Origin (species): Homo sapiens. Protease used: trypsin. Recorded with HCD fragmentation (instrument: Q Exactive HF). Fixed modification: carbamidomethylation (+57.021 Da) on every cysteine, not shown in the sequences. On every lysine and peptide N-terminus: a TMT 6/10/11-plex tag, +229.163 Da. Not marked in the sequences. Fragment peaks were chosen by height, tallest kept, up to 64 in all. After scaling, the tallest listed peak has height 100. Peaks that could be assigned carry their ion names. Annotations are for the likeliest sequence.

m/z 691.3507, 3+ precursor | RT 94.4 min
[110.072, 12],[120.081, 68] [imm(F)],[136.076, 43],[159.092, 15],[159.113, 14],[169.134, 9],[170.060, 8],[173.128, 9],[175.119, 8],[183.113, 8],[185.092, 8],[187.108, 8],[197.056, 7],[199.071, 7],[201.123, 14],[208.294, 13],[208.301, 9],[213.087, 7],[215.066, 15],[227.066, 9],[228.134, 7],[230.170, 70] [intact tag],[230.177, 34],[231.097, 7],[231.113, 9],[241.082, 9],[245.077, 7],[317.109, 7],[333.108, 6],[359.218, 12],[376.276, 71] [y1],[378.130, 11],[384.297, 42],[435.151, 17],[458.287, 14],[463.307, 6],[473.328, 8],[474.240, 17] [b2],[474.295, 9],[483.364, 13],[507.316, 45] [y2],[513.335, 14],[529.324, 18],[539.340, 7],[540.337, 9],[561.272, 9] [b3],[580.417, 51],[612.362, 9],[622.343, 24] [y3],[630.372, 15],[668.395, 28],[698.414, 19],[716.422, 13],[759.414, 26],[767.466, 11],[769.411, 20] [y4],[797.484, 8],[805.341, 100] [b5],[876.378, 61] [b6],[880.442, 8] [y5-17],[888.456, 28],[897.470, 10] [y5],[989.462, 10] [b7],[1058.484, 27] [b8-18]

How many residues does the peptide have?
The peptide is 14 residues long.

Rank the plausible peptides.
EDSEDALSVQFDMK (confidence 99%)

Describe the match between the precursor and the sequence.
The m/z should be 691.3468 in theory, so the error is +5.7 ppm.

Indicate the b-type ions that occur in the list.
b2, b3, b5, b6 and b7.

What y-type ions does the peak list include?
y1, y2, y3, y4 and y5.